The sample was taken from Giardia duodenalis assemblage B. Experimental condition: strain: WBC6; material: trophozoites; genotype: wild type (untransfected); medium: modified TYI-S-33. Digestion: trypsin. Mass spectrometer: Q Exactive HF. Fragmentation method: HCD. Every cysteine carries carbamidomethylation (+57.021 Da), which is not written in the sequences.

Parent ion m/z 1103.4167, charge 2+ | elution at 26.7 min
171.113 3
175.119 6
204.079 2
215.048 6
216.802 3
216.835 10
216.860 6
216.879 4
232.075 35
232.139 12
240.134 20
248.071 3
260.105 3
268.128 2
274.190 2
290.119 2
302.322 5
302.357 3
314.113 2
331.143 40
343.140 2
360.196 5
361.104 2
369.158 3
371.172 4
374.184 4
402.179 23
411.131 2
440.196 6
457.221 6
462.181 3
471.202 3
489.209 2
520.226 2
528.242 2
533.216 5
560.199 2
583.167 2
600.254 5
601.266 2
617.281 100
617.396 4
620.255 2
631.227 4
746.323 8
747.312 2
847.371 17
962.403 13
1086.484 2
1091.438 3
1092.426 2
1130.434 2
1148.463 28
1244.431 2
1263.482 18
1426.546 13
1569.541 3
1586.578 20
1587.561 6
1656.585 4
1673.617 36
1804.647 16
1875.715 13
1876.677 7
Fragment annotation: y5 = 617.28, b3 = 331.14, y14 = 1673.62, b2 = 232.08, y10 = 1148.46, b4 = 402.18, y13 = 1586.58, y11 = 1263.48, y7 = 847.37, y15 = 1804.65, y12 = 1426.55, y8 = 962.40, y16 = 1875.72, y2 = 232.14, y6 = 746.32, y1 = 175.12, y3 = 360.20, y5-NH3 = 600.25, b5 = 533.22, a4 = 374.18, y14-NH3 = 1656.59, y9 = 1091.44, int CVAM = 462.18, int SC = 248.07, int VA = 171.11, y13-NH3 = 1569.54, int CV = 260.11, y4 = 520.23, b6 = 620.26, y10-H2O = 1130.43, b11 = 1244.43, a2 = 204.08, int SCY = 411.13, int AMS = 290.12
First choice: ACVAMSCYDGEDTEPCQGR, 0.99
Formula: C85H132N26O35S4 | Theoretical neutral mass: 2204.8231 Da | Mass error: -1.9 ppm | Explained intensity: 78% | Backbone bonds with an ion: 17 of 18 | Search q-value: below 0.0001 | Neutral mass: 2204.819 Da